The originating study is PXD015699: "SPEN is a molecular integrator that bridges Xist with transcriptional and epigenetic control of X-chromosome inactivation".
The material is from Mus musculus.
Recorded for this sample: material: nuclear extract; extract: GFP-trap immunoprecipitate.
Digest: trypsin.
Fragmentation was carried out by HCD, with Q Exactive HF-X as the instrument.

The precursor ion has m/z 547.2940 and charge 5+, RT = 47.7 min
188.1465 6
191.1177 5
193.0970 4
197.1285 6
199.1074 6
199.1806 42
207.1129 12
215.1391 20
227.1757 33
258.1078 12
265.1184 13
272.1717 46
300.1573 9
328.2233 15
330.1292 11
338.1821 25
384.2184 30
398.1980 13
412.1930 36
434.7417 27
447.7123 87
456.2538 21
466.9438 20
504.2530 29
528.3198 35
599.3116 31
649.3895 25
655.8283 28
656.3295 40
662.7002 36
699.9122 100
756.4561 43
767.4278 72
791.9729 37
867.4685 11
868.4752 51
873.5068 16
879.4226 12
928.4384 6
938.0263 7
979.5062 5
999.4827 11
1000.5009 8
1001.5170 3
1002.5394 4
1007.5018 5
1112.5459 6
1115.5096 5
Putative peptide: VAEELGMQEYAITNDKTKRPVALR
How sure: 0.90
Formula: C118H198N34O38S
Bond coverage: 8 of 23
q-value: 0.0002
Precursor neutral mass: 2731.434 Da
Annotation:
300.16 → b3
330.13 → int AEE
466.94 → y12 3+
528.32 → y14 3+
599.31 → b6
649.39 → y11 2+
699.91 → y12 2+
756.46 → y13 2+
791.97 → y14 2+
873.51 → y15 2+
938.03 → y16 2+